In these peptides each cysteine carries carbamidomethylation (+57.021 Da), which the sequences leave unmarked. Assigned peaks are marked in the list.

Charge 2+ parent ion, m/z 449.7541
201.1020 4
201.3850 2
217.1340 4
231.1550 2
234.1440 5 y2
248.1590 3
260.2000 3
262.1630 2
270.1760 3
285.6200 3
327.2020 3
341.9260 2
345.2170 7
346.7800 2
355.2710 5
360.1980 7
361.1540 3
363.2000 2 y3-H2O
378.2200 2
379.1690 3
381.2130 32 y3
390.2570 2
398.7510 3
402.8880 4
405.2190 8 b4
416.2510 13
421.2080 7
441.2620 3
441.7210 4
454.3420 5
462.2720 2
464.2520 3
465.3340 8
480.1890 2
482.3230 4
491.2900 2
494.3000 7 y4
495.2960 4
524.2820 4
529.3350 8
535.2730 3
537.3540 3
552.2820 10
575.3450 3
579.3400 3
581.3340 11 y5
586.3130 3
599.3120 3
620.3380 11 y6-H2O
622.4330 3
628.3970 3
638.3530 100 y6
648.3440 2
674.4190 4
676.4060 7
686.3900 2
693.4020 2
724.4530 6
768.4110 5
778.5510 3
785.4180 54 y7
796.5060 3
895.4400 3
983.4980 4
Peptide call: LFGSIFSK
Assignment confidence: secure, 99%
Elemental formula: C44H67N9O11 | Share of listed intensity explained: 52% | From protein: Alpha-glycosyltransferase-like protein Glycosyltransferase family 4 (Fjoh_0338, A5FN53) | Precursor neutral mass: 897.494 Da

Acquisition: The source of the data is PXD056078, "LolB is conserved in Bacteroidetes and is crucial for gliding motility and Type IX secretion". The sample comes from Flavobacterium johnsoniae. Outer membrane fractions of Flavobacterium johnsoniae wild type and lolA1 or lolB1 deletion strains grown in rich CYE medium were compared by label-free proteomics. The aim was to see which outer membrane proteins and lipoproteins, especially gliding and Type IX secretion components, depend on LolA1 and LolB1. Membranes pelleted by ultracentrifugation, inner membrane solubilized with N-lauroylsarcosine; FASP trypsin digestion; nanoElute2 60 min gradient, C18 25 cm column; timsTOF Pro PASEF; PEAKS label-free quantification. Digestion was done with trypsin. Recorded on timsTOF Pro.